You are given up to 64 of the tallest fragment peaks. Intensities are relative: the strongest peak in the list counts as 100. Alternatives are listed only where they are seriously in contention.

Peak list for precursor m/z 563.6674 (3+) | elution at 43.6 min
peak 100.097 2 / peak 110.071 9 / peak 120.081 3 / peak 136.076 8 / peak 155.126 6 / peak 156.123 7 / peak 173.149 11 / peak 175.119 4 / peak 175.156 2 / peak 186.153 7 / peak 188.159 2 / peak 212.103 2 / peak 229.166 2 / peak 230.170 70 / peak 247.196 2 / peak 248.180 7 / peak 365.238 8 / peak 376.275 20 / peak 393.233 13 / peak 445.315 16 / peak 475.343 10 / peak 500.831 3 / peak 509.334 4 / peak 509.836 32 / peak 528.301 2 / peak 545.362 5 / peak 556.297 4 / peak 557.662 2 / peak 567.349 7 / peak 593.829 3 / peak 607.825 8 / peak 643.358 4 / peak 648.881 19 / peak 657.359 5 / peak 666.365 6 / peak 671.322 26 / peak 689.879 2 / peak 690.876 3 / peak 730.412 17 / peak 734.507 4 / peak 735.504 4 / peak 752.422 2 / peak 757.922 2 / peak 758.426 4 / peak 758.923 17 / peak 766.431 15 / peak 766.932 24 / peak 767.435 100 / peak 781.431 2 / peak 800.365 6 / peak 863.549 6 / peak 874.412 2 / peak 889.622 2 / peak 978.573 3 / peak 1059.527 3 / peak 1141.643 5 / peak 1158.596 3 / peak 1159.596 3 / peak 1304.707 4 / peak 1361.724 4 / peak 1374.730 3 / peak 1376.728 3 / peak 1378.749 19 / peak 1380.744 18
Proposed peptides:
  [TMT6plex]-YYDEGK[TMT6plex]VK[TMT6plex]: confident, 99%
Modifications: a TMT 6/10/11-plex tag on the N-terminus, a TMT 6/10/11-plex tag on K6 and a TMT 6/10/11-plex tag on K8
Molecular formula: C70[13C]12H128N13[15N]3O21
Monoisotopic mass: 1687.9754 Da
Share of listed intensity explained: 42%
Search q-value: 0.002
Neutral mass: 1687.980 Da
Assigned peaks:
mz,ion
230.170,intact tag
509.836,y5^2
671.322,b3
376.275,y1
648.881,y7^2
445.315,y4^2
393.233,b1
475.343,y2
136.076,Y immonium
607.825,b6^2
365.238,a1
567.349,y6^2
800.365,b4
657.359,b7^2
556.297,b2
500.831,y5-H2O^2
557.662,precursor-H2O^3
528.301,a2
889.622,y4

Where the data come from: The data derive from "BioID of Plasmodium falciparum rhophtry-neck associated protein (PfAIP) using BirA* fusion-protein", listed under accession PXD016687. Species sampled: Plasmodium falciparum. Recorded for this sample: material: schizont-infected erythrocytes; genotype: PfAIP-2xFKBP-GFP with mCherry-FRB-BirA* ligase; extract: streptavidin enrichment of biotinylated proteins; method: TMT labelling, nanoLC-MS/MS Q Exactive Plus, positive DDA; mixed samples: rapalog-treated and untreated. enzyme=trypsin.